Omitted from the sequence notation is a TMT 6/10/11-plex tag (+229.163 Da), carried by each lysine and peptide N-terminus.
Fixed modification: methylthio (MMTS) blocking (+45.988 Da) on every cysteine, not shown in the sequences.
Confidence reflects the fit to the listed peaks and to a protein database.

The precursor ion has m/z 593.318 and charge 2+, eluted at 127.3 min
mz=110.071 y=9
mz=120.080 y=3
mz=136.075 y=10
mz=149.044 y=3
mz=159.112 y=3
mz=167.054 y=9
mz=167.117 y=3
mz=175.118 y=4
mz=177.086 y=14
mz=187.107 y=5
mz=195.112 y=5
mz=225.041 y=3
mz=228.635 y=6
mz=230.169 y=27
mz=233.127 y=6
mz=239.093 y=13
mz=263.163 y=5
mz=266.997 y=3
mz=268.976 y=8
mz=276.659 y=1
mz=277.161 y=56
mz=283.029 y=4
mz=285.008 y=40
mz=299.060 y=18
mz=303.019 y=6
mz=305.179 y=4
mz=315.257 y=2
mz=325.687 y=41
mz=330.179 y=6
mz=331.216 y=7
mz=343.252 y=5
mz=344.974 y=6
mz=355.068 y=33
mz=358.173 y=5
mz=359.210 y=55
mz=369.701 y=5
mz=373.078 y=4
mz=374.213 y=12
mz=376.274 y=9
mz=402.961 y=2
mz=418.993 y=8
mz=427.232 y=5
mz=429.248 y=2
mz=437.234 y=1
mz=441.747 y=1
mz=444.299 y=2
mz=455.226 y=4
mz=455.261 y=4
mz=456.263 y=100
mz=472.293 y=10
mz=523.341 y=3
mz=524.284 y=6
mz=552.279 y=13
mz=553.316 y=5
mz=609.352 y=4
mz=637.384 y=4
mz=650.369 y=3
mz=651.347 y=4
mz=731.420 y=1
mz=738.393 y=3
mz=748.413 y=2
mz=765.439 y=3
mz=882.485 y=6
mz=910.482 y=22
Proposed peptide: EPPPPYVSA
Conf.: almost certain
PTMs: only the fixed ones; Monoisotopic mass: 1184.6280 Da; Intensity explained: 41%; Cleavages seen: 6 of 8; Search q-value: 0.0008
Peaks accounted for:
ion	m/z
b2	456.263
b1	359.210
intact tag	230.169
b6	910.482
y2	177.086
int(PPPPY)	552.279
immonium Y	136.075
a1	331.216
a6	882.485
b3	553.316
int(PPY)	358.173
int(PPPY)	455.226
int(PPPPYV)	651.347
b4	650.369

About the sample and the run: The study covers Mus musculus and Rattus norvegicus. Protein cleavage by trypsin. Mass spectrometer used: Q Exactive HF.